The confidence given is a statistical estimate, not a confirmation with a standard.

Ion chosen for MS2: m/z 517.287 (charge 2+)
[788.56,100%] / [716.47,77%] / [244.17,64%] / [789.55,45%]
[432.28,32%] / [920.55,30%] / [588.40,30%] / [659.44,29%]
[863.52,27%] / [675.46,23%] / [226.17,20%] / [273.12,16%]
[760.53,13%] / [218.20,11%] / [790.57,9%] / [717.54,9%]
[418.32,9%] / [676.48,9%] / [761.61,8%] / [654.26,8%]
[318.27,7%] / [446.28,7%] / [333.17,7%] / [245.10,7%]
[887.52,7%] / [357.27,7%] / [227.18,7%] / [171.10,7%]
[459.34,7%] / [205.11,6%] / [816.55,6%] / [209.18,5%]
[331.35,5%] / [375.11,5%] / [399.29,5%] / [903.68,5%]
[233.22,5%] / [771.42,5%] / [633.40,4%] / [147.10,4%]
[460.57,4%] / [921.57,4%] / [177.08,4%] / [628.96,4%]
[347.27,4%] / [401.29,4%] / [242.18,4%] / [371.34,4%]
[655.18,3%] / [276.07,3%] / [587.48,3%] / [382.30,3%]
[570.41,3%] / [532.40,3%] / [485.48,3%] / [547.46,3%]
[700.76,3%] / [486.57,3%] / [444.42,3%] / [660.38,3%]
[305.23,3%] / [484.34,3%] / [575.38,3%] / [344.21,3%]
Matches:
#1 IGFGAEQLAK, probability 99%
Modified residues: none
Share of listed intensity explained: 46%
Backbone bonds with an ion: 9 of 9
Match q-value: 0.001
Order not fixed by the main ion series: none
Peak labels: 716.47 (y7), 432.28 (y8(2+)), 920.55 (y9), 588.40 (y5), 659.44 (y6), 863.52 (y8), 675.46 (a7), 218.20 (y2), 717.54 (y7+i), 418.32 (a5), 318.27 (b3), 446.28 (b5), 887.52 (b9), 357.27 (b4-H2O), 171.10 (b2), 459.34 (y4), 816.55 (b8), 331.35 (y3), 147.10 (y1), 921.57 (y9+i), 347.27 (a4), 570.41 (y5-H2O), 660.38 (y6+i), 575.38 (b6)

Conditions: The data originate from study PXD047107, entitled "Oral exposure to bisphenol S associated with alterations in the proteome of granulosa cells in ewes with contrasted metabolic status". The biological source of the sample is Ovis aries. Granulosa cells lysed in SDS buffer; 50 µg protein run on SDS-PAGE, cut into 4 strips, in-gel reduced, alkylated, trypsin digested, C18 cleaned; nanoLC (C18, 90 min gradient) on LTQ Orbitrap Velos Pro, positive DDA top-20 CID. Conditions of this sample: strain: Ile-de-France; material: granulosa cells from preovulatory follicles; fraction: gel band 3. Digestion of the proteins employed trypsin. Run on LTQ Orbitrap Velos. Fragment m/z values are accurate only to about 0.5.